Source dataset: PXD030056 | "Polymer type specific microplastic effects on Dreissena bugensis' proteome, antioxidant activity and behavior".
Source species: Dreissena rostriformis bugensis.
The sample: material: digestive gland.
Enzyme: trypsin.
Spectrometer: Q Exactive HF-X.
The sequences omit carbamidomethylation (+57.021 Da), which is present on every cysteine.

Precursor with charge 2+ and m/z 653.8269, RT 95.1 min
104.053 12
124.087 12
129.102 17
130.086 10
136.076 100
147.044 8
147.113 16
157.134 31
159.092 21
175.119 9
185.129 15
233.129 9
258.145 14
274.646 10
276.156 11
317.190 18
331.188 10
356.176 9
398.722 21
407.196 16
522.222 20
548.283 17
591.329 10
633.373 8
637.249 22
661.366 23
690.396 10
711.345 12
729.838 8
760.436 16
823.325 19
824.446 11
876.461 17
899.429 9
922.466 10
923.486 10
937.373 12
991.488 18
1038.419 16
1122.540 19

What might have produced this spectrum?
AIMDGEVITAMR, probability 0.99

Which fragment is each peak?
157.134 -> a2+, 1122.540 -> y10+, 991.488 -> y9+, 876.461 -> y8+, 185.129 -> b2+, 104.053 -> immonium M, 591.329 -> y5+, 690.396 -> y6+, 175.119 -> y1+

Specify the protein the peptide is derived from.
Ketimine reductase mu-crystallin (DPMN_041283, A0A9D4CWM6, Dreissena polymorpha), residues 51 to 62.

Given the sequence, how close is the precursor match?
By calculation the m/z is 653.8283, which means an error of -2.2 ppm.

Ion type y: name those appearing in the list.
y1, y5, y6, y8, y9 and y10.